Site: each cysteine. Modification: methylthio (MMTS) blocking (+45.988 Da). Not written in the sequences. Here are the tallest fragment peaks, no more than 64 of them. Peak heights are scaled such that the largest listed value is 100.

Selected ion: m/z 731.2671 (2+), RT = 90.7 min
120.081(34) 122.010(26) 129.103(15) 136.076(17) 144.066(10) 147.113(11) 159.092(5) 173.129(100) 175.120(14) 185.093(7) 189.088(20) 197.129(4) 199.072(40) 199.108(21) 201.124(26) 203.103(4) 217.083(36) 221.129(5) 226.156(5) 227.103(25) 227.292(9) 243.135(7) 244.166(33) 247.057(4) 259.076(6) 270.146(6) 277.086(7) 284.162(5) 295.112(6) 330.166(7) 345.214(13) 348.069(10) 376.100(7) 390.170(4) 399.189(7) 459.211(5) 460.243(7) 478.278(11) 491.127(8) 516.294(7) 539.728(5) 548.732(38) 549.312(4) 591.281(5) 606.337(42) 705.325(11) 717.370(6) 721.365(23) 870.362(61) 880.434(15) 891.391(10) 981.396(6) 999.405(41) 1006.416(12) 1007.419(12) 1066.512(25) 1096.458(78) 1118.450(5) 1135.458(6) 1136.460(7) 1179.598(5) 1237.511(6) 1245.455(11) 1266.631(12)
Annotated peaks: 120.081 immonium F, 175.120 y1, 189.088 a2, 199.072 b2-H2O, 199.108 int(PE-CO), 217.083 b2, 227.103 int(PE), 247.057 int(CP), 348.069 b3-H2O, 376.100 int(CPE), 478.278 y4, 491.127 int(PECD), 539.728 y10-H2O++, 548.732 y10++, 549.312 y5, 606.337 y6, 721.365 y7, 870.362 y8, 981.396 y9-H2O, 999.405 y9, 1096.458 y10, 1245.455 y11
Assignment: DTCPECDGAGFVR
Conf.: 99%
Modified residues: only the fixed ones | Theoretical neutral mass: 1460.5193 Da | Matched intensity: 52% | Bond coverage: 9 of 12

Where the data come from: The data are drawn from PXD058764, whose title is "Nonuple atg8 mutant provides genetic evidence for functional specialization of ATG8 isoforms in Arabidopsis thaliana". Organism: Arabidopsis thaliana. Seedlings in ½ MS or nitrogen-free ½ MS overnight, 50 µM biotin 1 h; streptavidin pull-down, on-bead trypsin digestion; nanoLC C18 120 min gradient, Orbitrap Exploris 480 DDA with FAIMS (CV −45/−60/−75 V). Digestion: trypsin. Spectra were recorded on Orbitrap Exploris 480 using HCD fragmentation.